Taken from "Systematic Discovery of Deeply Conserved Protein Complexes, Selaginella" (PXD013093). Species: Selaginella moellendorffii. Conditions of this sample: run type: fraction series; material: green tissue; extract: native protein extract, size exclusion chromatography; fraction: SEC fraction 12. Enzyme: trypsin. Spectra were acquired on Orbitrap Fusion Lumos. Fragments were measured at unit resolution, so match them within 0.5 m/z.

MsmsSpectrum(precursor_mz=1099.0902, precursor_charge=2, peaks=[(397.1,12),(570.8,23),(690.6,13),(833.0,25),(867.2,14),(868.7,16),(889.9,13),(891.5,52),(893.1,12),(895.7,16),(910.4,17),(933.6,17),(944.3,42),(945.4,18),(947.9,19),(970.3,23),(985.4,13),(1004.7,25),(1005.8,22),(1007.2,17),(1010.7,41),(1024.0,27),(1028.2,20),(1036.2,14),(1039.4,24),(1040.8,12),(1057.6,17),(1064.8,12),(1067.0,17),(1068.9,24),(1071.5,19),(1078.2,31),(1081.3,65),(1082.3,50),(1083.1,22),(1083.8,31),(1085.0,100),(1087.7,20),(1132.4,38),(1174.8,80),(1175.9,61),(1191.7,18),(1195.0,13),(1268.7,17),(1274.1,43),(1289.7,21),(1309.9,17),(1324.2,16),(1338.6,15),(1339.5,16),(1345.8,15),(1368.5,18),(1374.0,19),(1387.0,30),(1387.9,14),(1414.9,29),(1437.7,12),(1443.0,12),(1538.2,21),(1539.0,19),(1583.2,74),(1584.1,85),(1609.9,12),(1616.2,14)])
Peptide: SLSDVLPVLVGLLNDDASDVR, probability 90%
Calculated mass: 2196.1638 Da
Error: +0.9 ppm
Matched intensity: 29%
Bond coverage: 6 of 20
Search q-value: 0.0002
Neutral mass: 2196.166 Da
Peak annotations: 1584.1 y15 13C, 1174.8 y11, 1583.2 y15, 1175.9 y11 13C, 891.5 y8, 1274.1 y12, 1387.0 y13, 1024.0 b10, 1004.7 y9, 1387.9 y13 13C